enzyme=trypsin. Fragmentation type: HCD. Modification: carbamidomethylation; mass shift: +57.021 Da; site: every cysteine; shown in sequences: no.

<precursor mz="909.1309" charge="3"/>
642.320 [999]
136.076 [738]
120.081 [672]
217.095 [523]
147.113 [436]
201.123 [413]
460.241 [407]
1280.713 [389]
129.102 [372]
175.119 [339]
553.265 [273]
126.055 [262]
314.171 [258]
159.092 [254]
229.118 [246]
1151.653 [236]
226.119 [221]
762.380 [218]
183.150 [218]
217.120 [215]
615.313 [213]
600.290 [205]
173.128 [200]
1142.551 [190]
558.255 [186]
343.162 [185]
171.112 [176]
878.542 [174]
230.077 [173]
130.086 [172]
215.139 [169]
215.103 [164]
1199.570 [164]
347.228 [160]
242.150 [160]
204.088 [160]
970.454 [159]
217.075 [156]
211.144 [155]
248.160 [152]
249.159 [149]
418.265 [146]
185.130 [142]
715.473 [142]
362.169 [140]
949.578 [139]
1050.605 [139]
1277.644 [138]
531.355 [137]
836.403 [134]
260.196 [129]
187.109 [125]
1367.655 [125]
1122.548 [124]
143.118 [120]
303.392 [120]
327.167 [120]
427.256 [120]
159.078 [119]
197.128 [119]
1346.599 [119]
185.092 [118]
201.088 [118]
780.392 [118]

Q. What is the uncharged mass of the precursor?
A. That works out to 2724.371 Da: (m/z − 1.00728) × 3.

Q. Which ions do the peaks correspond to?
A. 147.113 = y1 +K, 260.196 = y2 +L, 347.228 = y3 +S, 418.265 = y4 +A, 531.355 = y5 +L, 715.473 = y7 +AL, 878.542 = y8 +Y, 949.578 = y9 +A, 1050.605 = y10 +T, 1151.653 = y11 +T, 1280.713 = y12 +E, 642.320 = b6, 970.454 = b10, 1142.551 = b12 +TA, 1199.570 = b13 +G, 600.290 = b13 2+, 1346.599 = b14 +M[Oxidation], 129.102 = y1-H2O, 130.086 = y1-NH3, 201.123 = y4-NH3 2+, 136.076 = imm(Y)

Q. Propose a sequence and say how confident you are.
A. RPDSSVPSSGTAGM[Oxidation]VETTAYALLASLK [almost certain]

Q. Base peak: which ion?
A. Assignment for m/z 642.320: b6, i.e. the first 6 residues (RPDSSV), charge 1+.

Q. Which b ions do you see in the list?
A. b6, b10, b12, b13 and b14.